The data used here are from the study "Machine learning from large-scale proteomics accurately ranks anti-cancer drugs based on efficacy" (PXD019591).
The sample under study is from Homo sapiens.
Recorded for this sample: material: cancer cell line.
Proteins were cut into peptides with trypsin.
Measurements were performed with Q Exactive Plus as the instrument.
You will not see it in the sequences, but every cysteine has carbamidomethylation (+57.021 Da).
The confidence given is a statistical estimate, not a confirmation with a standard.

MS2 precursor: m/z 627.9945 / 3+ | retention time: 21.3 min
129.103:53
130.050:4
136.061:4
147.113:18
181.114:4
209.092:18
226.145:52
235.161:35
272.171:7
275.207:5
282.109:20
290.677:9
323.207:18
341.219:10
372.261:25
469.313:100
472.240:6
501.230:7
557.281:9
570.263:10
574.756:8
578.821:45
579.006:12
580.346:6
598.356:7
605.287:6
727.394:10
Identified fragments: 147.113 y1 +K, 275.207 y2 +K, 372.261 y3 +P, 469.313 y4 +P, 235.161 y4++, 557.281 b4, 129.103 y1-H2O, 323.207 int(PPK)
Ranked matches:
- NKWQPDDVTESLPPKK | 0.90
PTMs: none
Error: -0.8 ppm
Backbone bonds with an ion: 5 of 15
Protein: BCL-6 corepressor-like protein 1 (BCORL1, Q5H9F3)
Position in protein: 1103-1118
Organism: Homo sapiens
Order taken from the database: N1-Q4, P5-L12